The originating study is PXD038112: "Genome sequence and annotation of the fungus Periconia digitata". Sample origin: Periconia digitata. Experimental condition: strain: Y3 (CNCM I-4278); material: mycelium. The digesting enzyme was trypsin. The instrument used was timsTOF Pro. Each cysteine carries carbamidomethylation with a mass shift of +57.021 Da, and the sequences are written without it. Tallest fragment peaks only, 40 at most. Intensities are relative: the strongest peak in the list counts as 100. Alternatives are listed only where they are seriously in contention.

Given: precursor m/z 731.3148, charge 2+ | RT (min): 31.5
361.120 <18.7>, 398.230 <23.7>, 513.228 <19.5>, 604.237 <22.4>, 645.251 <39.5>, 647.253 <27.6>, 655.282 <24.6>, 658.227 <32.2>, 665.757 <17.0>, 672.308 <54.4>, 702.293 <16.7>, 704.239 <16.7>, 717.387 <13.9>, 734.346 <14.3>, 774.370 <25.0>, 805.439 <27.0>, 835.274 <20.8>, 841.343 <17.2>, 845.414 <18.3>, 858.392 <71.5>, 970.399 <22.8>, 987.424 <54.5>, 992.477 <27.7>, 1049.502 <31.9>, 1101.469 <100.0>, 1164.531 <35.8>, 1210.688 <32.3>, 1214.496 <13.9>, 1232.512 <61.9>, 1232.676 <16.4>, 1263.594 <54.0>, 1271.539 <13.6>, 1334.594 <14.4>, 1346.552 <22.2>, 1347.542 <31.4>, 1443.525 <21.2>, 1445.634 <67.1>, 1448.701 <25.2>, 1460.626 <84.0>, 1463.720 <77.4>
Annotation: y(5) (604.237); b(6) (672.308); b(7) +W (858.392); b(8) +E (987.424); b(9) +N (1101.469); b(10) +M (1232.512); b(11) +N (1346.552); b(6)-NH3 (655.282); b(8)-NH3 (970.399); b(10)-H2O (1214.496)
Proposed peptide: VGQLNCWENMNP [99%]
PTMs: only the fixed ones
Monoisotopic mass: 1460.6177 Da
Error: -1.8 ppm
Share of listed intensity explained: 34%
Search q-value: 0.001
Organism: Periconia digitata
Measured neutral mass: 1460.615 Da
Residues the ladder does not order: V1-C6